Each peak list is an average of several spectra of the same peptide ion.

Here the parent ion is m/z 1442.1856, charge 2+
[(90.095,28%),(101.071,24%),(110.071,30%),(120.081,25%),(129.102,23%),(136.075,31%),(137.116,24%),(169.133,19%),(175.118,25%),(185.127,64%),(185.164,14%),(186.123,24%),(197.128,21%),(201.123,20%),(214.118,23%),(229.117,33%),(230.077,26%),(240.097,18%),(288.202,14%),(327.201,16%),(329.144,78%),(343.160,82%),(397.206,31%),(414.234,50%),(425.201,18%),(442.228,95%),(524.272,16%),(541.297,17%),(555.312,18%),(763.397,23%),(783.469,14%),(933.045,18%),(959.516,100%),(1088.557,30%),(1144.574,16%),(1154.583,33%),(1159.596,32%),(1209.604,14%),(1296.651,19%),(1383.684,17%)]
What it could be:
1. IDNVLVC[Carbamidomethyl]PNSNC[Carboxymethyl]ISHAEPVSSSFAVR[Label:13C(6)15N(4)] [0.90]
Monoisotopic mass: 2882.3566 Da
Intensity explained: 73%
Protein: Aspartate carbamoyltransferase regulatory chain (pyrI, P0A7F3)
Position in protein: 103-128
Order not shown by the fragments: I1-D2, V6-I13, P18-V19, S20-V25
Identified fragments: Imm-H 110.071; Imm-F 120.081; int PV-CO 169.133; y1 185.127; int NV-CO 186.123; int PV 197.128; a2 201.123; int NV 214.118; b2 229.117; int DN 230.077; int NVL 327.201; int DNV 329.144; b3 343.160; int AEPV 397.206; a4 414.234; b4-NH3 425.201; b4 442.228; b5 555.312; y7 763.397; y9 959.516; y10 1088.557; y11 1159.596; y12 1296.651; y13 1383.684

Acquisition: The analysed material came from Escherichia coli. Ion dissociation was performed by HCD.